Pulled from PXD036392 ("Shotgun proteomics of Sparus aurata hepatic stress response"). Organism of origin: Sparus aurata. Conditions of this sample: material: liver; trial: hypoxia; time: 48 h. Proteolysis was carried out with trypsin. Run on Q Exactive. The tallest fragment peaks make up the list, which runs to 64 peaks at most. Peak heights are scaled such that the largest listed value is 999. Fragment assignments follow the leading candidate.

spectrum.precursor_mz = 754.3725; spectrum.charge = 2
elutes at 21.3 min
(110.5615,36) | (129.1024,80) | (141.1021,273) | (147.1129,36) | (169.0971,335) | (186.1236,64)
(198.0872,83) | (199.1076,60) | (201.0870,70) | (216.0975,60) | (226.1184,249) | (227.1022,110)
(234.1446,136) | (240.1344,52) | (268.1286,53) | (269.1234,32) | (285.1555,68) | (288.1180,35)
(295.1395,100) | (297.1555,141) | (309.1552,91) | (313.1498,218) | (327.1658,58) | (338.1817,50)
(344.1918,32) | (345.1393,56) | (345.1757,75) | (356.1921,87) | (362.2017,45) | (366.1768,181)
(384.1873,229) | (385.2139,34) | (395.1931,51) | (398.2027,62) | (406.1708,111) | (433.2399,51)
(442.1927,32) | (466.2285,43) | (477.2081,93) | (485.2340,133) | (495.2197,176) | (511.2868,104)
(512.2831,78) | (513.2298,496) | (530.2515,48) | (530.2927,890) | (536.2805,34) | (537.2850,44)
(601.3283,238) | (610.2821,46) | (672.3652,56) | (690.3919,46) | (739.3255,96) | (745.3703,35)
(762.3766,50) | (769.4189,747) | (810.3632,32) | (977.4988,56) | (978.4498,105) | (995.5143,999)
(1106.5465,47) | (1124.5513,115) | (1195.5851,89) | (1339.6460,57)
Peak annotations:
y1+: 147.1129
y2+: 234.1446
y3+: 362.2017
y4+: 433.2399
y5+: 530.2927
y6+: 601.3283
y7+: 672.3652
y8+: 769.4189
y8++: 385.2139
y10+: 995.5143
y11+: 1124.5513
y12+: 1195.5851
y14+: 1339.6460
b2+: 169.0971
b3+: 226.1184
b4+: 313.1498
b5+: 384.1873
b6+: 513.2298
b7+: 610.2821
b8+: 739.3255
b11+: 978.4498
y1-H2O+: 129.1024
y3-H2O+: 344.1918
y3-NH3+: 345.1757
y5-H2O+: 512.2831
y10-H2O+: 977.4988
y11-H2O+: 1106.5465
b4-H2O+: 295.1395
b5-H2O+: 366.1768
b6-H2O+: 495.2197
a2+: 141.1021
a4+: 285.1555
a5+: 356.1921
a6+: 485.2340
parent-H2O++: 745.3703
internal-QS-H2O: 198.0872
internal-EP-CO: 199.1076
internal-AE: 201.0870
internal-QS: 216.0975
internal-EP: 227.1022
internal-PAA: 240.1344
internal-SAE: 288.1180
internal-PAQ: 297.1555
internal-GSAE: 345.1393
internal-PEPA: 395.1931
internal-PEPAA: 466.2285
internal-PAAPAQ: 536.2805
What it could be:
- PAGSAEPEPAAPAQSK: 0.99
PTMs: none
Theoretical neutral mass: 1506.7314 Da
Precursor mass error: -0.7 ppm
Backbone bonds with an ion: 14 of 15
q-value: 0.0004
From protein: Eukaryotic translation initiation factor 3 subunit G (EIF3G, A0A671WZM3)
Species: Sparus aurata
Observed mass: 1506.730 Da
Order not shown by the fragments: P1-A2